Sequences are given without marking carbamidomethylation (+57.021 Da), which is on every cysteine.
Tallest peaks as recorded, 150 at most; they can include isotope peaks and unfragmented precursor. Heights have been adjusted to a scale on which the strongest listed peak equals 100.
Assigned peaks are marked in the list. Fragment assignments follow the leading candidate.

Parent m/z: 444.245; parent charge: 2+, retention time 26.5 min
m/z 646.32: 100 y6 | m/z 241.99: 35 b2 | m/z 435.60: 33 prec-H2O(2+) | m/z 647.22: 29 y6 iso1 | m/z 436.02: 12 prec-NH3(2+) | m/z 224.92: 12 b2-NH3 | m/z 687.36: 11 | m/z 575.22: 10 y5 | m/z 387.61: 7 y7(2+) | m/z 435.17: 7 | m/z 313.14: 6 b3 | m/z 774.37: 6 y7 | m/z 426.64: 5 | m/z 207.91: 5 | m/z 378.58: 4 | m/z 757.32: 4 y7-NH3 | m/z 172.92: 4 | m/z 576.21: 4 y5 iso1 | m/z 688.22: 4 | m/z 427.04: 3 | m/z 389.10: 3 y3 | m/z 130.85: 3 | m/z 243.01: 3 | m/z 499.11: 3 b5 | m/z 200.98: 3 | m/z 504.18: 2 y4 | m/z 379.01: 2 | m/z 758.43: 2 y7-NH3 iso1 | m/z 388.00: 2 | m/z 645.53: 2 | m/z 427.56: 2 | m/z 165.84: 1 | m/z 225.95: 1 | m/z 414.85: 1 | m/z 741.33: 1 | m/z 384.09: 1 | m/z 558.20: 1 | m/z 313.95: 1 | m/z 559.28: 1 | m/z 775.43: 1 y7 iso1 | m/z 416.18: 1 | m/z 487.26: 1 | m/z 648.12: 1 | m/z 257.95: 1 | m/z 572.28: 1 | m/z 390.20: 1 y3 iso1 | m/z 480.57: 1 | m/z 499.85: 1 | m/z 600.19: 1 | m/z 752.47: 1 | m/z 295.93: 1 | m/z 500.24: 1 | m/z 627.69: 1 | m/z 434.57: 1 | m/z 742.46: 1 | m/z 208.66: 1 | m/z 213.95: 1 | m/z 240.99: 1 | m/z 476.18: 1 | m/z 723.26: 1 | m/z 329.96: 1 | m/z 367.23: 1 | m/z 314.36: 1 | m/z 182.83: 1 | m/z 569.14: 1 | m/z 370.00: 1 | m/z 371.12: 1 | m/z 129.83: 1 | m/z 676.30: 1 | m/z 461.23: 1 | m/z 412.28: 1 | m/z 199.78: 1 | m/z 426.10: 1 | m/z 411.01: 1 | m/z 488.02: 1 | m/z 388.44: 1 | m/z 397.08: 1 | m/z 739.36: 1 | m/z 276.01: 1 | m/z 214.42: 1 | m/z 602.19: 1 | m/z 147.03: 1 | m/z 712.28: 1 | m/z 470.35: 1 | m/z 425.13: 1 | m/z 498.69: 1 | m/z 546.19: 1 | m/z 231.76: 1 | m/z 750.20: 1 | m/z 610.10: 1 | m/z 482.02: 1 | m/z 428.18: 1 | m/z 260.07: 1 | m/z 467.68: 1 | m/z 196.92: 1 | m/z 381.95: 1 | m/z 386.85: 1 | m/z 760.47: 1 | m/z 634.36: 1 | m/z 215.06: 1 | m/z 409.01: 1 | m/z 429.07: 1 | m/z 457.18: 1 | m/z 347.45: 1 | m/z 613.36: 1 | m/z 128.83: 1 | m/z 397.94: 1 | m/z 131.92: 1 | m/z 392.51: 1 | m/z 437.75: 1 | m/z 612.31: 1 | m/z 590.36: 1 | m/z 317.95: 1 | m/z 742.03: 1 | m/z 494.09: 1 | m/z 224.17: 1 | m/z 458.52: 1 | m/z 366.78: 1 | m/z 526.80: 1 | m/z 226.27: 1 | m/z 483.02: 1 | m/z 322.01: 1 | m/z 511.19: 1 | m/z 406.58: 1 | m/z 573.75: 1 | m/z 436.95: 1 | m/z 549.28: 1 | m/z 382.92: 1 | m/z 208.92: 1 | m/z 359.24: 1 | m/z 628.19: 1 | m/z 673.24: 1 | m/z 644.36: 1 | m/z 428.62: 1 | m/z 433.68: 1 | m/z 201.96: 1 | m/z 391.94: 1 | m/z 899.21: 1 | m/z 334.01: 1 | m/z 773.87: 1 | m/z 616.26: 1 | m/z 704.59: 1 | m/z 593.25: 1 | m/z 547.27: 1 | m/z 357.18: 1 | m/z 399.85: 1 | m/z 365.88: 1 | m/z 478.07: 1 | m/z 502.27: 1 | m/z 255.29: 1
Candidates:
* LQAADLEK	99%
Monoisotopic mass: 886.4760 Da | Explained intensity: 71% | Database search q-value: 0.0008 | Neutral mass: 886.475 Da | Order not shown by the fragments: L6-K8

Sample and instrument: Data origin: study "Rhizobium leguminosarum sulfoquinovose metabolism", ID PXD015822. The biological material was derived from Rhizobium cf. leguminosarum. The sample was digested using trypsin. The peptide ions were fragmented by CID; the mass spectrometer was LTQ Orbitrap Elite. Fragment m/z values are accurate only to about 0.5.